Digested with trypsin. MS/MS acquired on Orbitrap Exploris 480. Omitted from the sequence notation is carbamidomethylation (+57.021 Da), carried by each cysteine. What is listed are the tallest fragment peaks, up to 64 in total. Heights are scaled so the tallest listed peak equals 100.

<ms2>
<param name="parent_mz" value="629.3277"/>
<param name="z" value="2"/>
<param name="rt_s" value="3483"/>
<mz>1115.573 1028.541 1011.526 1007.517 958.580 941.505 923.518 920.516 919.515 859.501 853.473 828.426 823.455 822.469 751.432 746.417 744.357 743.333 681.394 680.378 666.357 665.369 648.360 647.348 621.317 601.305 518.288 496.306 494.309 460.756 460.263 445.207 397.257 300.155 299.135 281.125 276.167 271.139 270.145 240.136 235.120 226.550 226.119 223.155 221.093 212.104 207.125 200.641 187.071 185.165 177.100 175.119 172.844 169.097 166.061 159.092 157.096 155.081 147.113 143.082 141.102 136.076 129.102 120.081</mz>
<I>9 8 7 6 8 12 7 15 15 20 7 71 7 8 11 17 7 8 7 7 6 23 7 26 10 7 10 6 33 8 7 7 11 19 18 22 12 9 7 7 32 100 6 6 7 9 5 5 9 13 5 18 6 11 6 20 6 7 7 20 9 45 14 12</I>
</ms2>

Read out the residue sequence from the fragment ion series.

The precursor m/z of 629.3277 at charge 2+ translates to a neutral mass of 1256.641 Da.

Beginning at water plus a proton (19.018), read the y ions from the C-terminus:
y1 175.119: +156.101 = R
y2 276.167: +101.048 = T
y4 518.288: +242.121 = a gap, perhaps E + L/I, or K + N, or N + Q
y6 828.426: +310.138 = a gap, perhaps F + Y
y7 941.505: +113.079 = L/I
y8 1028.541: +87.036 = S
y9 1115.573: +87.032 = S
Difference between MH+ and the last y ion: 142.08 = maybe A + A

Together the steps give [gap 142.08]SSL[gap 310.138][gap 242.121]TR, with each open stretch written as its mass. L stands for leucine or isoleucine, which have the same mass.

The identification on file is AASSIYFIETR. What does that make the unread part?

The gap of 142.08 is AA, calculated 142.074.
The gap of 310.138 is YF, calculated 310.132.
The gap of 242.121 is IE, calculated 242.127.
Its calculated mass is 1256.640 Da, and the precursor gives 1256.641.

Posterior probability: 99%
Peak annotations: F immonium = 120.081, Y immonium = 136.076, b2+ = 143.082, y1+ = 175.119, b3-H2O+ = 212.104, y2+ = 276.167, b4-H2O+ = 299.135, y4+ = 518.288, y5-H2O+ = 647.348, y6+ = 828.426, y7+ = 941.505, y8+ = 1028.541, y9+ = 1115.573